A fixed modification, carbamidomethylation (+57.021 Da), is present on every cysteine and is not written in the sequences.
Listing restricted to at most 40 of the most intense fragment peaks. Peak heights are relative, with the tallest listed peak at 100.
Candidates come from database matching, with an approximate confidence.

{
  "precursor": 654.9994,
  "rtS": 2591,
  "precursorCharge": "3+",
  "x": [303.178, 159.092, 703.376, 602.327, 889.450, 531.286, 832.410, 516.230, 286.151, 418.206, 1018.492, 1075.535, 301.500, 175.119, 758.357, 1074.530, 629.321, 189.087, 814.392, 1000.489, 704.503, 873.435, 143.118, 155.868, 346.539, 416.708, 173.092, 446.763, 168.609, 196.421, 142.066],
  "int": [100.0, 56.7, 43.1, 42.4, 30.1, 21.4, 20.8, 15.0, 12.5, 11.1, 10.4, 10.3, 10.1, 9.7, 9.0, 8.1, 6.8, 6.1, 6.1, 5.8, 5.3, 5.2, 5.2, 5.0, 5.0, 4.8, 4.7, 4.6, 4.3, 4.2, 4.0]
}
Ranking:
* STKPTTTDLEWTALDQR	99%
Elemental formula: C84H135N23O31
Bonds covered: 11 of 16
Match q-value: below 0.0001
Protein: Transketolase (tkt, A0ABY6I696)
Location: 2-18
Taxon: Streptomyces peucetius
Precursor neutral mass: 1961.976 Da
Order not shown by the fragments: S1-T2, P4-D8
Interpreted peaks: y1 = 175.119, y2 = 303.178, y3 = 418.206, y4 = 531.286, y5 = 602.327, y6 = 703.376, y7 = 889.450, y8 = 1018.492, b2 = 189.087, b3++ = 159.092, b8 = 832.410, b8++ = 416.708, b10 = 1074.530, y2-NH3 = 286.151, y8-H2O = 1000.489, b8-H2O = 814.392, int(TA) = 173.092, int(PTTTD) = 516.230, b10 isotope = 1075.535

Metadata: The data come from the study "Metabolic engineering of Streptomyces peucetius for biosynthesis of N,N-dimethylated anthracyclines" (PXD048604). The sample analysed here came from Streptomyces peucetius subsp. caesius. Digest: trypsin. Data were collected with HCD fragmentation on Q Exactive HF.